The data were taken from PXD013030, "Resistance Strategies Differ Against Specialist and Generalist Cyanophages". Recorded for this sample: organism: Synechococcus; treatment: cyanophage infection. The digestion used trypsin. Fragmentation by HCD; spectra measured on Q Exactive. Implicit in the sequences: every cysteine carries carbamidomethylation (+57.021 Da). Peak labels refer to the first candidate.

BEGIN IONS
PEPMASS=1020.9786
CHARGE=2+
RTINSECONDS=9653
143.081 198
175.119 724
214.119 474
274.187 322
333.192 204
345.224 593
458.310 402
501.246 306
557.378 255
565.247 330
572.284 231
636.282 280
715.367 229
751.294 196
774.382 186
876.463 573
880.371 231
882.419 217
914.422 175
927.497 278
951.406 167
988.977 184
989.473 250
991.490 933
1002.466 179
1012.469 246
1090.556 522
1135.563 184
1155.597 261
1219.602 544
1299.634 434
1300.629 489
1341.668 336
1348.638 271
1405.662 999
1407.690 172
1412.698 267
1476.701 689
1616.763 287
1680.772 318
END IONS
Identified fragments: 143.08 [b2] | 175.12 [y1] | 274.19 [y2] | 345.22 [y3] | 458.31 [y4] | 557.38 [y5] | 565.25 [b6] | 636.28 [b7] | 876.46 [y8] | 927.50 [y9-CH4SO] | 988.98 [p-CH4SO^2] | 989.47 [p-CH4SO^2 13C] | 991.49 [y9] | 1012.47 [p-NH3^2] | 1090.56 [y10] | 1155.60 [y11-CH4SO] | 1219.60 [y11] | 1341.67 [y13-CH4SO] | 1348.64 [y12] | 1405.66 [y13] | 1412.70 [y14-CH4SO] | 1476.70 [y14]
Proposed sequence: AASFGMAGEEVDGM[Oxidation]DVLAVR
Match confidence: 0.99
Elemental formula: C85H137N23O31S2
Theoretical neutral mass: 2039.9292 Da
Error: +6.6 ppm
Backbone bonds with an ion: 13 of 19
Observed mass: 2039.943 Da
Order taken from the database: S3-M6, G13-D15